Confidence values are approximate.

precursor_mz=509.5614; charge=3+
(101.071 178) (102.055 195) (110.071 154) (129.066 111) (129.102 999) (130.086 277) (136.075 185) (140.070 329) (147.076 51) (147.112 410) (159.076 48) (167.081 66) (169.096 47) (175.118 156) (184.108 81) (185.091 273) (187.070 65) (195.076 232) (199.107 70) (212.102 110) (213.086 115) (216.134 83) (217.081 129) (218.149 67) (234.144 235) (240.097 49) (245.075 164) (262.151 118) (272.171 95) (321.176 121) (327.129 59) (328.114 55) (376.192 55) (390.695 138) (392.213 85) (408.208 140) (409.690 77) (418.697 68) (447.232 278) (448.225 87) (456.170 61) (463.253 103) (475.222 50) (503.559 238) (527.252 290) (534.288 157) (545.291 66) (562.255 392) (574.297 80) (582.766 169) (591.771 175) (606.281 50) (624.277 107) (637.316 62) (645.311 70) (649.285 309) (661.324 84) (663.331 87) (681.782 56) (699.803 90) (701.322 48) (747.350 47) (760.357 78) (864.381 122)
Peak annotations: y1 +K 147.11; y2 +S 234.14; y3 +S 321.18; y4 +S 408.21; y6 +SE 624.28; y7 2+ +R 390.70; y8 2+ +I 447.23; y9 2+ +C[Carbamidomethyl] 527.25; y10 2+ +E 591.77; y11 2+ +D 649.29; y12 2+ +T 699.80; y1-H2O 129.10; y1-NH3 130.09; y2-H2O 216.13; y10-H2O 2+ 582.77; b2-H2O 212.10; b2-NH3 213.09; b3-H2O 327.13; b3-NH3 328.11; b4-H2O 456.17; b12-H2O 2+ 681.78; a1 101.07; prec-H2O 3+ 503.56; internal-TD 217.08; internal-DE 245.08; imm(E) 102.06
First choice: QTDEC[Carbamidomethyl]IRSESSSK (99%)
Chemical formula: C58H99N19O27S
Monoisotopic mass: 1525.6679 Da
Precursor error: -3.6 ppm
Share of listed intensity explained: 56%
Backbone bonds with an ion: 11 of 12
Source protein: Rho guanine nucleotide exchange factor 6 (Arhgef6, Q8K4I3)
Location: 754-766
Organism: Mus musculus

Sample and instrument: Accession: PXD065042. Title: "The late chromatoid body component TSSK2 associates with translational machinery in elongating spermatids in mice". The sample material stems from Mus musculus. Sample conditions: strain: C57BL/6; material: testis lysate; treatment: anti-TSSK2 immunoprecipitation; extract: co-immunoprecipitation on Protein G beads. Protease: trypsin. Instrument used: Q Exactive HF. Fragmentation used: HCD.